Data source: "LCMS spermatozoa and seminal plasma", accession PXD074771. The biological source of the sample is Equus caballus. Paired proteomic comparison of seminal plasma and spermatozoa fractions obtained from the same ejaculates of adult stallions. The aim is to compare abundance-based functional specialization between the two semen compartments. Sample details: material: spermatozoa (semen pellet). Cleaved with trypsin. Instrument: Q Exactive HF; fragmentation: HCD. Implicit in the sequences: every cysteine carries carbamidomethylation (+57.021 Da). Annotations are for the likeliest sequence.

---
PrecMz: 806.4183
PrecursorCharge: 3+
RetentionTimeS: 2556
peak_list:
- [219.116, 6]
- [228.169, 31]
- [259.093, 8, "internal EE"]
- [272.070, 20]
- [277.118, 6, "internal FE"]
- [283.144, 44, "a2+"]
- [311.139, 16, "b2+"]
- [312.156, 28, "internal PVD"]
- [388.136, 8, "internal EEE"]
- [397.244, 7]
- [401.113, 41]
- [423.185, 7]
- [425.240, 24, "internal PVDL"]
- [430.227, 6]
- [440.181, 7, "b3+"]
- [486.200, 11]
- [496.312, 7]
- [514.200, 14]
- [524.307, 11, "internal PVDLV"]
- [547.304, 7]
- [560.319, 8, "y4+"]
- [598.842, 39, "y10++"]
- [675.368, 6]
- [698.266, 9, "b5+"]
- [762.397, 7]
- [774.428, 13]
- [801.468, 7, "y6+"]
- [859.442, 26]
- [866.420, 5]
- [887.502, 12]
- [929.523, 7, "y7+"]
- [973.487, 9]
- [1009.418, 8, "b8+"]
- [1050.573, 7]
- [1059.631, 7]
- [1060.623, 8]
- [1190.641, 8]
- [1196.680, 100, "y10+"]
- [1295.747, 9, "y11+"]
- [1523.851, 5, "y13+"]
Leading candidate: YFEEEPVDLVPGIQIQHLYK, probability 99%
Elemental formula: C114H169N25O33
Monoisotopic mass: 2416.2315 Da
Error: +0.7 ppm
Backbone bonds with an ion: 10 of 19
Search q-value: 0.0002
Protein: ATP binding cassette subfamily A member 14 (ABCA14, F6UX18)
Protein positions: 472-491
Species: Equus caballus